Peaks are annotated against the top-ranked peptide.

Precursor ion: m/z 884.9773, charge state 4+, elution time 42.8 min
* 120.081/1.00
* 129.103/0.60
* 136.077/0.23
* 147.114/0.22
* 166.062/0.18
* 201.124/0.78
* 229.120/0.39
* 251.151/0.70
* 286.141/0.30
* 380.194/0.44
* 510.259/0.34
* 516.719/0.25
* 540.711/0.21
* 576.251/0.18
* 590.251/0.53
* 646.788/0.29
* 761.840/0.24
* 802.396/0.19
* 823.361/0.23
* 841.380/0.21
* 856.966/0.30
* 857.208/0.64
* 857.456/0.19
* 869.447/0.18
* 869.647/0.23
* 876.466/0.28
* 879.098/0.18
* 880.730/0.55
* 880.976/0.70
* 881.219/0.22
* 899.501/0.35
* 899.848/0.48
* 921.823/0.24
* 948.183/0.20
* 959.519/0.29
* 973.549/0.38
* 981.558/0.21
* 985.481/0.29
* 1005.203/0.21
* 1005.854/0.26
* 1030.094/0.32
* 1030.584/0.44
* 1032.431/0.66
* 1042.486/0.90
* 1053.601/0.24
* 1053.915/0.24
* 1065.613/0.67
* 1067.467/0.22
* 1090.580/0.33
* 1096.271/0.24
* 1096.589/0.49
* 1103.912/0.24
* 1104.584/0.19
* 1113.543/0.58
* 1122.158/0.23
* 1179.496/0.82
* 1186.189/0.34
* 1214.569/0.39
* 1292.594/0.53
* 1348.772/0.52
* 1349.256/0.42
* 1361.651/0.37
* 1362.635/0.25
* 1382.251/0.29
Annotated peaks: none made
Best candidate: not identified

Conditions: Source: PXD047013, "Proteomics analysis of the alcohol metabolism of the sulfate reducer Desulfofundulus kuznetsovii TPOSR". The sample derives from Desulfofundulus sp. TPOSR. Conditions of this sample: strain: TPOSR (DSM 110707); genome: GCF_011393055.1; material: cells; treatment: lactate (20 mM) as electron donor; time: mid-exponential phase. Protein digestion was performed with trypsin. Fragmentation by HCD; spectra measured on Orbitrap Exploris 480.